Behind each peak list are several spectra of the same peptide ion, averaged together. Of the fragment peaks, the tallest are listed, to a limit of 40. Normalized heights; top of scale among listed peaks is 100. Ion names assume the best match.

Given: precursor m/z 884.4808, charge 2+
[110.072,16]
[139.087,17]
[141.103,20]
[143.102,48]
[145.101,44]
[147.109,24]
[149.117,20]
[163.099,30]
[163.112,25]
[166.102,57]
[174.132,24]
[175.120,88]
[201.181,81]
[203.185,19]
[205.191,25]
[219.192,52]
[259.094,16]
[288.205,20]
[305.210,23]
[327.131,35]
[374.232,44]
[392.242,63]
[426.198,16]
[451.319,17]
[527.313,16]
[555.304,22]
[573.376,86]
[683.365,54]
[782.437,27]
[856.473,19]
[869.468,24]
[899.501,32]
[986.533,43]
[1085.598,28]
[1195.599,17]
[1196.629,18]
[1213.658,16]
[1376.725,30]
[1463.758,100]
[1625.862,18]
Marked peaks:
ion	m/z
y1	175.120
y2	288.205
y5	573.376
y8	899.501
y9	986.533
y10	1085.598
y11	1213.658
y12	1376.725
b1	392.242
b2	555.304
b3	683.365
b4	782.437
b5	869.468
b8	1195.599
y11-NH3	1196.629
b11-NH3	1463.758
a2	527.313
internal PND	327.131
internal PNDV	426.198
cleaved tag	305.210
Possible sequences:
  (+304.21)-SYQVSPNDVVSIR - 0.99
Modified residues: an iTRAQ 8-plex tag on the N-terminus; Formula: C70[13C]7H126N21[15N]O25; Explained intensity: 55%; Bond coverage: 8 of 12; Protein: Small ribosomal subunit protein uS4 (rpsD, P0A7V8); Location: 134-146; Species: Escherichia coli

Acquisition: The biological source of the sample is Escherichia coli. The data were collected using HCD fragmentation.